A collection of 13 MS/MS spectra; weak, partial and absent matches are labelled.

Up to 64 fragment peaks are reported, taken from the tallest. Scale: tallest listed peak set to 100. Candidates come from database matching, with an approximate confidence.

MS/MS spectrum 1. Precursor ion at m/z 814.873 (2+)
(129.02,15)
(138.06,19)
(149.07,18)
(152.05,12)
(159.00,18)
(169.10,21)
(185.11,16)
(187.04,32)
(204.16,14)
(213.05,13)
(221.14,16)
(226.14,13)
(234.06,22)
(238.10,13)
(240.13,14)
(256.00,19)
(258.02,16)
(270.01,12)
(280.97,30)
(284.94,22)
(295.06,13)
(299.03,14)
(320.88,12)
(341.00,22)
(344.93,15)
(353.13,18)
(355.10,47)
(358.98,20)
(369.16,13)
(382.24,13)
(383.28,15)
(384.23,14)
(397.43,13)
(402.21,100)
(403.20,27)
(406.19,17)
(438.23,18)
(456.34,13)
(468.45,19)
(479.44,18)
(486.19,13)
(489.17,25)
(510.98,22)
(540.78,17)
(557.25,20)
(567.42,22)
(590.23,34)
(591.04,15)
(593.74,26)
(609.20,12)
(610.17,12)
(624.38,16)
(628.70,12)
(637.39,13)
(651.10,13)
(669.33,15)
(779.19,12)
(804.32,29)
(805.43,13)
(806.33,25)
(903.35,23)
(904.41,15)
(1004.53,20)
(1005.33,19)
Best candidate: ADASS[Phospho]LTVDVTSPASK (favoured, 75%) or ADAS[Phospho]SLTVDVTSPASK (outside chance, 20%)
Too few site-determining ions to place the modification firmly.
Organism: Mus musculus
Peak assignments for the leading candidate: 234.06 y2; 402.21 y4; 489.17 y5; 590.23 y6; 804.32 y8; 903.35 y9; 1004.53 y10; 187.04 b2; 258.02 b3; 344.93 b4; 129.02 y1-H2O; 159.00 a2; 403.20 y4 isotope; 591.04 y6 isotope; 805.43 y8 isotope; 904.41 y9 isotope

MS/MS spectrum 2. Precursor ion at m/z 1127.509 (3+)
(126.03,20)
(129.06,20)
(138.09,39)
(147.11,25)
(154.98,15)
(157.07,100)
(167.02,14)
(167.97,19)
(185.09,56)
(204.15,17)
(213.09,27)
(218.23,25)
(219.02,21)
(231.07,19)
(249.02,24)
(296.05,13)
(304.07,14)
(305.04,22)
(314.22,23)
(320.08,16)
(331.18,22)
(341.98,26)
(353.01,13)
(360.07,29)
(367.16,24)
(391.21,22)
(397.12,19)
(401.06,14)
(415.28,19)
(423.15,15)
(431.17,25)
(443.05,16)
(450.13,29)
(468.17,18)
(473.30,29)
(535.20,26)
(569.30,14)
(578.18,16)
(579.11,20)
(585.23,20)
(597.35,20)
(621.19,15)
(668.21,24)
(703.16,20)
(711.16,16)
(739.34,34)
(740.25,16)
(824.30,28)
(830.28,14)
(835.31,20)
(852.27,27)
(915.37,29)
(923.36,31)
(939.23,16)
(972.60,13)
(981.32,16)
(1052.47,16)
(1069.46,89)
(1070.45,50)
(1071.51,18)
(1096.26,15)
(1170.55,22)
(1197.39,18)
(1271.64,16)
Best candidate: no reliable match

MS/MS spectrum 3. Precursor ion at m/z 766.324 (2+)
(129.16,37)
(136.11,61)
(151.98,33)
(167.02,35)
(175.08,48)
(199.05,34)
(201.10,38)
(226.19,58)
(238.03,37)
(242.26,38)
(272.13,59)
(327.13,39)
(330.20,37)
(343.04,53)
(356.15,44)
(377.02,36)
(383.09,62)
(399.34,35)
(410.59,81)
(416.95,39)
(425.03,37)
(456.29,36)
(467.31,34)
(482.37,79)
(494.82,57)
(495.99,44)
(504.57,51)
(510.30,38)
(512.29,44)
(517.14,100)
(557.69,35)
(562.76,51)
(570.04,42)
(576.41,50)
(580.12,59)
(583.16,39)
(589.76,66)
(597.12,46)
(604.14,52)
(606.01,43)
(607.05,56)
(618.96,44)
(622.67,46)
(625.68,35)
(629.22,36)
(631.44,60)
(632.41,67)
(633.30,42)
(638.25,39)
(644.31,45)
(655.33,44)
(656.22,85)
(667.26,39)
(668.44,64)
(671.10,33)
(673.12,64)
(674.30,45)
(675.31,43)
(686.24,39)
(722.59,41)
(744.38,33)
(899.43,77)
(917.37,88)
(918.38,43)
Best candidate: SGPTSSPFSS[Phospho]PASSR (uncertain, 50%) or SGPTSSPFS[Phospho]SPASSR (outside chance, 25%) or SGPTSSPFSSPASS[Phospho]R (outside chance, 10%) or SGPTSS[Phospho]PFSSPASSR (outside chance, 5%)
Too few site-determining ions to place the modification firmly.
Organism: Mus musculus
Peak assignments for the leading candidate: 175.08 y1; 343.04 b4; 517.14 y5 or b6; 917.37 y9-H3PO4 or b10-H3PO4

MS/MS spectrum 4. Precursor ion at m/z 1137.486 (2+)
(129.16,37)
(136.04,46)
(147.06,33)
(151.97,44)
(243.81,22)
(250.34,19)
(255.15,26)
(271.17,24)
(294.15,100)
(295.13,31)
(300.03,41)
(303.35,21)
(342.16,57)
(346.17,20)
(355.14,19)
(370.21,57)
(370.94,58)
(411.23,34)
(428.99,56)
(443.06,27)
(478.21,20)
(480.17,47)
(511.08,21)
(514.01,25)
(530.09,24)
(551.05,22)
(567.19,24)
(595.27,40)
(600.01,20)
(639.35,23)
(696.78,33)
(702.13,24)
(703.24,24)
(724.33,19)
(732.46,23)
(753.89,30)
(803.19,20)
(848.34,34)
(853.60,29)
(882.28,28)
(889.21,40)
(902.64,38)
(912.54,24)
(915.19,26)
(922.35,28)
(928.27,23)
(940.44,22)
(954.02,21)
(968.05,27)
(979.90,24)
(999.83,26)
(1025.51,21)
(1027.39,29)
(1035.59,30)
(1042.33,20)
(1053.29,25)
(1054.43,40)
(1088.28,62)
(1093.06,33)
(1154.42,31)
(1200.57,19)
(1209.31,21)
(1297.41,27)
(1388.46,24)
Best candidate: no peptide assigned

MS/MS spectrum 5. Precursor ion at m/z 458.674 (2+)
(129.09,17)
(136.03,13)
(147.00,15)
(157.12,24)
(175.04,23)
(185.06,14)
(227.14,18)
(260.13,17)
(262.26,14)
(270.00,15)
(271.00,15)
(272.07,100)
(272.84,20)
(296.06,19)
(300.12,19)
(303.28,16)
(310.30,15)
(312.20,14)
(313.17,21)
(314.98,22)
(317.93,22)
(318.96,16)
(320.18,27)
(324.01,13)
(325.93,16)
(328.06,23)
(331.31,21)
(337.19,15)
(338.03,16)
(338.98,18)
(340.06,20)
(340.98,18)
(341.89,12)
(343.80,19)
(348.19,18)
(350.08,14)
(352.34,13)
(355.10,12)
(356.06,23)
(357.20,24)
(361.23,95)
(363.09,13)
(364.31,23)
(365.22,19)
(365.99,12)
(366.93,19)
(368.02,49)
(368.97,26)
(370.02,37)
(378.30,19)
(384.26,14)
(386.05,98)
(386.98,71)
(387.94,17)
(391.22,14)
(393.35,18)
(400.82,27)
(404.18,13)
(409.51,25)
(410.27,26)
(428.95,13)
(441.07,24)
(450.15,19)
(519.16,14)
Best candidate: SPDS[Phospho]TSSR (favoured, 70%) or S[Phospho]PDSTSSR (outside chance, 15%) or SPDSTS[Phospho]SR (outside chance, 5%) or SPDST[Phospho]SSR (outside chance, 5%)
Too few site-determining ions to place the modification firmly.
Peak assignments for the leading candidate: 175.04 y1; 262.26 y2; 185.06 b2; 300.12 b3; 519.16 y5-H3PO4; 272.07 a3; 157.12 a2 or y1-H2O

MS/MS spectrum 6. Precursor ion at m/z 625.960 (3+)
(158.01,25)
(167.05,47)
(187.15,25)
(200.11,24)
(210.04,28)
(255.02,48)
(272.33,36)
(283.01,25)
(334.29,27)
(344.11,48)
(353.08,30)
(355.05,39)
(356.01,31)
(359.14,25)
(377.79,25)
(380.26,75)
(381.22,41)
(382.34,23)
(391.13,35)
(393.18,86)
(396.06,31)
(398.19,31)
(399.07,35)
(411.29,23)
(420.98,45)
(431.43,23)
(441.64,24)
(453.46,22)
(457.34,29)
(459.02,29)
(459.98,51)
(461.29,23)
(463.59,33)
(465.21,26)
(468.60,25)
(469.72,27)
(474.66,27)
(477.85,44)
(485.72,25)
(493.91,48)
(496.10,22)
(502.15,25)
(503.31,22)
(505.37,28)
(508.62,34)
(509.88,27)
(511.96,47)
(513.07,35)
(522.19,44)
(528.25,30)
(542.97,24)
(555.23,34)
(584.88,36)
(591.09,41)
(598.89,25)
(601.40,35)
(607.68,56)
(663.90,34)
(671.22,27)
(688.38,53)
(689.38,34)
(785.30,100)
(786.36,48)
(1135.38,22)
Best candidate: no peptide assigned

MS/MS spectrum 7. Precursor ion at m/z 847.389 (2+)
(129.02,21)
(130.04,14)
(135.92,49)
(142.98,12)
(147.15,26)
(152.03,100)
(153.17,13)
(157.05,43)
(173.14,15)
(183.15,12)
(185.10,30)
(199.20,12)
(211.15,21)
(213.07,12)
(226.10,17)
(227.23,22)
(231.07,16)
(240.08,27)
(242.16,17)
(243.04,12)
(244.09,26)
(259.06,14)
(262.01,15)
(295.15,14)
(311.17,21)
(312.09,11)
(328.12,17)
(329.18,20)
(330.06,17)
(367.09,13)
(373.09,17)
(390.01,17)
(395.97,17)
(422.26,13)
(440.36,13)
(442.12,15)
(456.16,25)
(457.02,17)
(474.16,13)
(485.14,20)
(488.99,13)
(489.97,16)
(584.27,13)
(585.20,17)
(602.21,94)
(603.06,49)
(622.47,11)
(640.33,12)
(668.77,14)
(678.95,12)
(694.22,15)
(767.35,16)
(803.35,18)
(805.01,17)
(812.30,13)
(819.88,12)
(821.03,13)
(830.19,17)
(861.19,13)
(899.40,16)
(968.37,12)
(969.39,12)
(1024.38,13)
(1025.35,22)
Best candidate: ALGSLEGS[Phospho]PSLPDQDK (probable, 95%)
Elemental formula: C68H113N18O30P; Monoisotopic mass: 1692.7608 Da; Organism: Mus musculus
Peak assignments: 147.15 y1; 262.01 y2; 602.21 y5; 899.40 y8; 185.10 b2; 242.16 b3; 329.18 b4; 442.12 b5; 244.09 y2-H2O; 584.27 y5-H2O; 968.37 y9-H3PO4; 311.17 b4-H2O; 157.05 a2; 767.35 a8; 603.06 y5 isotope

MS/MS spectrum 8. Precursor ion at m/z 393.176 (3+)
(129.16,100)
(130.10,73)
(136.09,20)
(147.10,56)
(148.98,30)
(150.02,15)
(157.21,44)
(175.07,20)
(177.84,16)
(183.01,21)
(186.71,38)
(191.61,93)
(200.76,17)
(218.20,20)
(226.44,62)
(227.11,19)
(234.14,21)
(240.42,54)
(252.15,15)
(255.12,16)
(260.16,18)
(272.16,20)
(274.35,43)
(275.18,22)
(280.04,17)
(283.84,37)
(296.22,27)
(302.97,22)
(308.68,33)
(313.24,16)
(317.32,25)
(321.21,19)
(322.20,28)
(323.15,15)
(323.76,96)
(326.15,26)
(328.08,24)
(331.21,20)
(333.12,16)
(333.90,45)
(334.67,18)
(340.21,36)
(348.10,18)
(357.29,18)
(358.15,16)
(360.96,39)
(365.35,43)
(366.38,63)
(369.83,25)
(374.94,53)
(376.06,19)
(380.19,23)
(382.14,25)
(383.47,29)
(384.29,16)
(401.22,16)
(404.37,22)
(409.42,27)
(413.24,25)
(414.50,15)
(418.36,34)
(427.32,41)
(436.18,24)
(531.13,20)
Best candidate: RRS[Phospho]PS[Phospho]LSSK (uncertain, 55%) or RRS[Phospho]PSLS[Phospho]SK (outside chance, 30%) or RRS[Phospho]PSLSS[Phospho]K (outside chance, 10%)
Too few site-determining ions to place the modification firmly.
Organism: Mus musculus
Peak assignments for the leading candidate: 147.10 y1; 234.14 y2; 321.21 y3; 313.24 b2; 157.21 b2++; 382.14 b3-H3PO4; 323.76 b5-H3PO4++; 129.16 a1 or y1-H2O; 240.42 b4-H3PO4++ or b3++; 360.96 p-H3PO4+++

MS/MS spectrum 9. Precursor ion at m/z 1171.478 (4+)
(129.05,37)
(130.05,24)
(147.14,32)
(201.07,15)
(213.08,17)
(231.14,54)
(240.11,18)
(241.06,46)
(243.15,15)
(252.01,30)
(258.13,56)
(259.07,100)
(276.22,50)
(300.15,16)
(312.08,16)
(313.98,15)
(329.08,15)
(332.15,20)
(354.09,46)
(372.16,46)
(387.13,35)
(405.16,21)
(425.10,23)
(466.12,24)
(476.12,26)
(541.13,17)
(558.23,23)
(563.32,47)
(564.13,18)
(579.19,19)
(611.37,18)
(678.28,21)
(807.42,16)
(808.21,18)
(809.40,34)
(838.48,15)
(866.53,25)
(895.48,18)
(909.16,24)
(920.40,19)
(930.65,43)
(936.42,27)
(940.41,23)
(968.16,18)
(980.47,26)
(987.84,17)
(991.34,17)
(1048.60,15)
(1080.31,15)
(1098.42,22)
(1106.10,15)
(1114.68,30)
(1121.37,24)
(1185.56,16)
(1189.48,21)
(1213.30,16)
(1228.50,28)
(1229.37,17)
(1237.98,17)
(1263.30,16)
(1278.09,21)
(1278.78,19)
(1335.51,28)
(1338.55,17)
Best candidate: EELADENKS[Phospho]LEETLHNVDLS[Phospho]S[Phospho]DDELPRDEEALEDSAEEK (outside chance, 30%) or EELADENKS[Phospho]LEET[Phospho]LHNVDLSS[Phospho]DDELPRDEEALEDSAEEK (outside chance, 30%) or EELADENKS[Phospho]LEET[Phospho]LHNVDLS[Phospho]SDDELPRDEEALEDSAEEK (outside chance, 25%) or EELADENKSLEET[Phospho]LHNVDLS[Phospho]S[Phospho]DDELPRDEEALEDSAEEK (outside chance, 5%)
Too few site-determining ions to place the modification firmly.
Organism: Mus musculus
Peak assignments for the leading candidate: 147.14 y1; 276.22 y2; 405.16 y3; 476.12 y4; 563.32 y5; 678.28 y6; 807.42 y7; 920.40 y8; 991.34 y9; 809.40 y14++; 930.65 y16++; 259.07 b2; 372.16 b3; 558.23 b5; 1338.55 b11; 129.05 y1-H2O; 258.13 y2-H2O; 241.06 b2-H2O; 354.09 b3-H2O; 231.14 a2; 564.13 y5 isotope

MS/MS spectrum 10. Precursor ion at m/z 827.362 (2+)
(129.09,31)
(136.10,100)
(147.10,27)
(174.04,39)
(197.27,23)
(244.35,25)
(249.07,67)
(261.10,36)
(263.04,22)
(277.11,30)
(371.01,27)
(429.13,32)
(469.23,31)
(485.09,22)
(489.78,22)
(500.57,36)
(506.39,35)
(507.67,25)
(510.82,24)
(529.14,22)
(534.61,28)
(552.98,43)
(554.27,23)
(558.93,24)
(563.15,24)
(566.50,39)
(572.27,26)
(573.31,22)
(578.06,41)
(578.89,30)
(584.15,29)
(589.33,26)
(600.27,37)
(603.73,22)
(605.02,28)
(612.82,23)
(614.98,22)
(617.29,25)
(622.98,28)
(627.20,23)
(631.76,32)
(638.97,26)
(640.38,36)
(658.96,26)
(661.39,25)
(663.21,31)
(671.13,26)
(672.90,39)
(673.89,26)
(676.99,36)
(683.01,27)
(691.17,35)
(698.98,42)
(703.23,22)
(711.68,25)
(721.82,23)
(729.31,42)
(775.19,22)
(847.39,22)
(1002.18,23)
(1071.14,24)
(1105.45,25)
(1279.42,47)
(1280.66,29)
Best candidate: unassigned

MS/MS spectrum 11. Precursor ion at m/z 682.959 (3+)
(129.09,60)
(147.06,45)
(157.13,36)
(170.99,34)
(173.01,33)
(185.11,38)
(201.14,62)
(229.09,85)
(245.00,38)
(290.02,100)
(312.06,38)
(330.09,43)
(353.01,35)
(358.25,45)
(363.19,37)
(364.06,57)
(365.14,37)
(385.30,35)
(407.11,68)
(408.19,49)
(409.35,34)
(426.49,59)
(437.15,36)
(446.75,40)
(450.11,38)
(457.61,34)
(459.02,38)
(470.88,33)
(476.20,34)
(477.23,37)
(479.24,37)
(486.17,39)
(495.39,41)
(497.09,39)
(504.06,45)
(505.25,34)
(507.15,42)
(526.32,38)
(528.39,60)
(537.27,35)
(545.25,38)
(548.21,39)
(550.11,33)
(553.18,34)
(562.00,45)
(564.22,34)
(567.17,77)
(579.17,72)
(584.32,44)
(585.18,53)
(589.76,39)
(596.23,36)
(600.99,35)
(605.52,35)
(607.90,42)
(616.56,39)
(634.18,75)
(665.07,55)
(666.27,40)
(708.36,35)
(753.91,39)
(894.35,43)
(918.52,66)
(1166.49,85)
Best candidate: no peptide assigned

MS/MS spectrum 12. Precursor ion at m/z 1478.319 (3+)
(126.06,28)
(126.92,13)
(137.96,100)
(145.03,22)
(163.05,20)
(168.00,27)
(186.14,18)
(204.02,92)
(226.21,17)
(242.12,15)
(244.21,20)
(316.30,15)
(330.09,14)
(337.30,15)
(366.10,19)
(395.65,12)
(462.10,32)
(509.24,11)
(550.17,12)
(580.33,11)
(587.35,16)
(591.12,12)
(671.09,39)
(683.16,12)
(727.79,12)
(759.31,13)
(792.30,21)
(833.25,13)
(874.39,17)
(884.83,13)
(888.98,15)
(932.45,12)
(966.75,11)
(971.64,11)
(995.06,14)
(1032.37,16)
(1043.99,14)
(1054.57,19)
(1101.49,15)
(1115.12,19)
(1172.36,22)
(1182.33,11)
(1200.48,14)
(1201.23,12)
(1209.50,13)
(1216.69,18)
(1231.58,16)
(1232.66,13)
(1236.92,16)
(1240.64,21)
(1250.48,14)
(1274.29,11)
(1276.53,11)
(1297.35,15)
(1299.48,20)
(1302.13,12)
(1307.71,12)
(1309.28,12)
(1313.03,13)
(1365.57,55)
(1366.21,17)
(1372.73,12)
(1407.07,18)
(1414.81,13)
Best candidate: no reliable match

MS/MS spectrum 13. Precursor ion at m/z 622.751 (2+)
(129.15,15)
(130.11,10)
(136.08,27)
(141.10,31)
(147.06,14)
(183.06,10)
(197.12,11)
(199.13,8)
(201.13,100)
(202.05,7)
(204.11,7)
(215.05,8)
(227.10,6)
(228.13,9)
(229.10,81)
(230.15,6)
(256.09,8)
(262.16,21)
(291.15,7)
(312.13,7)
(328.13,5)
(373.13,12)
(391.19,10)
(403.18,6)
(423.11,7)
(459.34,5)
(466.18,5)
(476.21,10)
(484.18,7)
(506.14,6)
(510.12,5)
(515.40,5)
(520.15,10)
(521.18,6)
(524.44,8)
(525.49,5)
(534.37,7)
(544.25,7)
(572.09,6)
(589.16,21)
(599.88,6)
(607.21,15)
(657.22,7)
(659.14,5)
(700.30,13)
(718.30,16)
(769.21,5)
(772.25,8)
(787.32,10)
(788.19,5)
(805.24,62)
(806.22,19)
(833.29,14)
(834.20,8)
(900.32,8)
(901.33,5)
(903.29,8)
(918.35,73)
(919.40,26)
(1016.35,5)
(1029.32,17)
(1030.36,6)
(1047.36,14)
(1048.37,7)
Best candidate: VELS[Phospho]ESEEDK (favoured, 75%) or VELSES[Phospho]EEDK (outside chance, 25%)
Too few site-determining ions to place the modification firmly.
Organism: Mus musculus
Peak assignments for the leading candidate: 147.06 y1; 262.16 y2; 391.19 y3; 520.15 y4; 607.21 y5; 903.29 y7; 1016.35 y8; 229.10 b2; 129.15 y1-H2O; 373.13 y3-H2O; 589.16 y5-H2O; 718.30 y6-H2O; 805.24 y7-H3PO4; 403.18 y7-H3PO4++; 918.35 y8-H3PO4; 1047.36 y9-H3PO4; 524.44 y9-H3PO4++; 201.13 a2; 806.22 y7-H3PO4 isotope; 919.40 y8-H3PO4 isotope; 1048.37 y9-H3PO4 isotope

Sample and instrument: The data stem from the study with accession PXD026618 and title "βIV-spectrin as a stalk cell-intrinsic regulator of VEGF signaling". Sample species: Mus musculus. Acquired on Orbitrap Fusion Lumos. Fragments were measured at unit resolution, so match them within 0.5 m/z.